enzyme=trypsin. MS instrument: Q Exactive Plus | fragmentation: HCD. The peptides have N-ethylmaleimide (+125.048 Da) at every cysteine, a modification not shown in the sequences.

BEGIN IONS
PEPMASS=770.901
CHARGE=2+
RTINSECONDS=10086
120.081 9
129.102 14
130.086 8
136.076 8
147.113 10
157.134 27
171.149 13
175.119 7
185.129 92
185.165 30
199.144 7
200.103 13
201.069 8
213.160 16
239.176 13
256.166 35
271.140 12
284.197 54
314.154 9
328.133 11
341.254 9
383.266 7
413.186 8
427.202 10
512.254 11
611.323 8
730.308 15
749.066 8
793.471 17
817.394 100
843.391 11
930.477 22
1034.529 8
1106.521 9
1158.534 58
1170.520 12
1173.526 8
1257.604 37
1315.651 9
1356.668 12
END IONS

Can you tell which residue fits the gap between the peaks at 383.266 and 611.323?
Spacing 228.057 -> cysteine (C) with N-ethylmaleimide, residue mass 228.057.

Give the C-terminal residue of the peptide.
That is lysine (K).

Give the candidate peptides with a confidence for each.
IAVVCIPSEDELK (confidence 0.99)

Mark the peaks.
y1-H2O at 129.102, y1-NH3 at 130.086, y1 at 147.113, a2 at 157.134, int. VV-CO at 171.149, b2 at 185.129, int. VV at 199.144, b3 at 284.197, int. VC at 328.133, b4 at 383.266, int. VVC at 427.202, b5 at 611.323, y7 at 817.394, y8 at 930.477, y9 at 1158.534, y10 at 1257.604, y11 at 1356.668